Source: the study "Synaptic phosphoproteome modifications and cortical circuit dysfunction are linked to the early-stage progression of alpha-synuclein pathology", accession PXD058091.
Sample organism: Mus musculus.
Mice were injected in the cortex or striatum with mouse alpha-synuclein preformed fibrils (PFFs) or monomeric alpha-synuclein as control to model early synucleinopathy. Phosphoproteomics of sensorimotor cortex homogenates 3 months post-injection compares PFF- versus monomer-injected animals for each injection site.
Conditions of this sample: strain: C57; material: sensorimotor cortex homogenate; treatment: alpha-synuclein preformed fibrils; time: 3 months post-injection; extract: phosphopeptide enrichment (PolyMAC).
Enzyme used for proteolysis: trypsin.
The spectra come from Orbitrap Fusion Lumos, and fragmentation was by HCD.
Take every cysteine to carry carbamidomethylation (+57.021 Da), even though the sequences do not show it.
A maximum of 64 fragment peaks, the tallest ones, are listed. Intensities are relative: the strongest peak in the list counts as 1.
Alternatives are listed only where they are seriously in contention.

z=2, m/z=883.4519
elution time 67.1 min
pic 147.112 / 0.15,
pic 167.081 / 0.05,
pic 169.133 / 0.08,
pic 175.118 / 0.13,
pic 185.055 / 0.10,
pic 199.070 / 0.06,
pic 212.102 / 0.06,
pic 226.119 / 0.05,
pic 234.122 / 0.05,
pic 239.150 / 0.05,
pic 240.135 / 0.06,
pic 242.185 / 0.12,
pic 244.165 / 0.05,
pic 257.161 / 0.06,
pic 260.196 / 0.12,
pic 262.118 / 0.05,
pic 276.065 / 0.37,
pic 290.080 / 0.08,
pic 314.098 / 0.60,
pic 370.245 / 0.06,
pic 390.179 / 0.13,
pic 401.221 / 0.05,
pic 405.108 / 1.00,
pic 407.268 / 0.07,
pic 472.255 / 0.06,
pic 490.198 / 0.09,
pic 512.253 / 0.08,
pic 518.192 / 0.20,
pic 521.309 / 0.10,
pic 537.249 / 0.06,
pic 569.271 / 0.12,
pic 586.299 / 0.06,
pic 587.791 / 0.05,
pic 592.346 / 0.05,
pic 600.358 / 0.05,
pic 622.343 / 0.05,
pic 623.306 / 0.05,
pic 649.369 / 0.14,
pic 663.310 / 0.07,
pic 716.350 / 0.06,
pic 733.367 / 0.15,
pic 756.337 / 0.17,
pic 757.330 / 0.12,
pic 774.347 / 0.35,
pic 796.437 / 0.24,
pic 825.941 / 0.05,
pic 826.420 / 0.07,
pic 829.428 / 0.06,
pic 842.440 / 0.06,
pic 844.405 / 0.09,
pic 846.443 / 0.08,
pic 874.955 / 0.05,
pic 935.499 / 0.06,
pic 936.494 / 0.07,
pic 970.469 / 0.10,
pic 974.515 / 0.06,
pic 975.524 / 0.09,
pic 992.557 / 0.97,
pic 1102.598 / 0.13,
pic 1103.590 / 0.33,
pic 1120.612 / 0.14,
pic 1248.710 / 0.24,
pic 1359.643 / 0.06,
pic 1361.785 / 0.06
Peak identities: 147.112 -> y1 +K, 260.196 -> y2 +I, 407.268 -> y3 +F, 521.309 -> y4 +N, 592.346 -> y5 +A, 649.369 -> y6 +G, 796.437 -> y7 +F, 992.557 -> y9 +PV, 1120.612 -> y10 +Q, 1248.710 -> y11 +K, 1361.785 -> y12 +I, 825.941 -> y14^2 +CE, 276.065 -> b2 +DC, 405.108 -> b3 +E, 518.192 -> b4 +I, 774.347 -> b6 +KQ, 970.469 -> b8 +PV, 587.791 -> b10^2 +FG, 623.306 -> b11^2 +A, 1359.643 -> b12 +N, 242.185 -> y2-18, 975.524 -> y9-17, 1103.590 -> y10-17, 756.337 -> b6-18, 757.330 -> b6-17, 490.198 -> a4, 226.119 -> QP internal, 234.122 -> NF-28 internal, 257.161 -> KQ internal, 262.118 -> NF internal, 290.080 -> CE internal, 370.245 -> IKQ internal, 390.179 -> FGAN internal, 401.221 -> PVFG internal, 472.255 -> QPVF internal, 586.299 -> PVFGAN internal
ID: DCEIKQPVFGANFIK (confidence 0.99)
PTMs: only the fixed ones
Calculated mass: 1764.8869 Da
Cleavages seen: 13 of 14
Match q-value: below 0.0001
Organism: Mus musculus
Observed mass: 1764.889 Da
Residues the ladder does not order: P7-V8